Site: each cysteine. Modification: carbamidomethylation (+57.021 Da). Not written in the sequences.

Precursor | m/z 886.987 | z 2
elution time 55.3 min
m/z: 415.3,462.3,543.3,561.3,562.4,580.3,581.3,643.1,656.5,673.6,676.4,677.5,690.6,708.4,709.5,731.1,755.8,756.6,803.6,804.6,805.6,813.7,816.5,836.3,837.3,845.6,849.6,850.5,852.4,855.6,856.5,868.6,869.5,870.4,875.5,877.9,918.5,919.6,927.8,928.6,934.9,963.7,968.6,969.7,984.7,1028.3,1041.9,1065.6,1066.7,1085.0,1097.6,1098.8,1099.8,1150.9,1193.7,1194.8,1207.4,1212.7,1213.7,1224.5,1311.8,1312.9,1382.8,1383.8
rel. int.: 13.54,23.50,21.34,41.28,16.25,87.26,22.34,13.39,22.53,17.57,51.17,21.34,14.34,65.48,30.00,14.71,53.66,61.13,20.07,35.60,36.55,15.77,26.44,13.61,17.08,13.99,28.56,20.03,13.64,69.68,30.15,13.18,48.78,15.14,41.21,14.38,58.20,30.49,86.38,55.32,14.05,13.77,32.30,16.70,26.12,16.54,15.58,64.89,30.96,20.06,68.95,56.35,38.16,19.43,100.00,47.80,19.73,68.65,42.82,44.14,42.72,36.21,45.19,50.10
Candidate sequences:
- VYKAVDEIFKPGLFF [99%]
Modifications: none
Chemical formula: C89H129N17O21
Matched intensity: 61%
Cleavages seen: 10 of 14
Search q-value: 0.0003
Protein: Phosphoribosylamine--glycine ligase (purD, P12039)
Residues: 394-408
Species: Bacillus subtilis
Neutral mass: 1771.959 Da
Order not shown by the fragments: V1-K3, P11-L13
What each peak is: b4 (462.3); b5-H2O (543.3); b5 (561.3); b5 M+1 (562.4); y5 (580.3); y5 M+1 (581.3); y11++ (656.5); b6 (676.4); b6 M+1 (677.5); y6-H2O (690.6); y6 (708.4); y6 M+1 (709.5); b13++ (731.1); b14++ (804.6); b7 (805.6); y7 (855.6); y7 M+1 (856.5); parent-H2O++ (877.9); b8 (918.5); b8 M+1 (919.6); y8 (968.6); y8 M+1 (969.7); b9 (1065.6); b9 M+1 (1066.7); y9 (1097.6); y9 M+1 (1098.8); b10 (1193.7); b10 M+1 (1194.8); y10 (1212.7); y10 M+1 (1213.7); y11 (1311.8); y11 M+1 (1312.9); y12 (1382.8)

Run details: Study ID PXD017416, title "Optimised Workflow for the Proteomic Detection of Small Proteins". Biological source: Bacillus subtilis subsp. subtilis str. 168. Sample details: strain: 168 trp+; material: cells (intracellular proteins); extract: Arg-C digest; method: LTQ Orbitrap Elite, CID. The experiment used CID for fragmentation. Fragment masses are of low resolution, good to about 0.5 m/z.